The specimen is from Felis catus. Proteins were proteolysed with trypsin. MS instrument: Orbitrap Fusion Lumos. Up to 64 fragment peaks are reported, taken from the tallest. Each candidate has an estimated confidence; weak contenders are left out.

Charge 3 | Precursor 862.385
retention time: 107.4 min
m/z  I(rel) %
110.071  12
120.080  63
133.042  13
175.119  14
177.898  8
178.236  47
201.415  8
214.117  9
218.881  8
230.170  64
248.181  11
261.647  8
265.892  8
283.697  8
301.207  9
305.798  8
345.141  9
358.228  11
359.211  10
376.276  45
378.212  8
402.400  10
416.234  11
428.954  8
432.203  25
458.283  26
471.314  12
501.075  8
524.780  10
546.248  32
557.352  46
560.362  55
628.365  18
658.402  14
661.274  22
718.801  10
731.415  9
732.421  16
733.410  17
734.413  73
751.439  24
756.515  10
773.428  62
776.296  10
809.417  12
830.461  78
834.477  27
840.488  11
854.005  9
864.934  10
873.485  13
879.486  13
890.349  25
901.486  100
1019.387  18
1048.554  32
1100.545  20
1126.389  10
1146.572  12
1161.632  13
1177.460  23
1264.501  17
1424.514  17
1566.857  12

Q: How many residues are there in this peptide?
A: A total of 20 residues.

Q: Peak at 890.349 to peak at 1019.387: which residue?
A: For a gap of 129.038, the match is glutamate (E), with residue mass 129.043.

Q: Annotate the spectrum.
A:
immonium F 120.080
immonium C(cam) 133.042
y1 175.119
cleaved tag 230.170
internal-TDQ 345.141
b1 359.211
y3 432.203
b2 458.283
y4 546.248
b3 557.352
b4 658.402
y5 661.274
b5 773.428
y6 776.296
a6 873.485
y7 890.349
b6 901.486
y8 1019.387
b7 1048.554
b8 1161.632
y10 1177.460
y11 1264.501
y12 1424.514

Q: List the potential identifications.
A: [TMT6plex]-EVVTDQFLC[Carbamidomethyl]SGTENDDNPC[Carbamidomethyl]R - 99%

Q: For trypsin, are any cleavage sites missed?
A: No site was missed.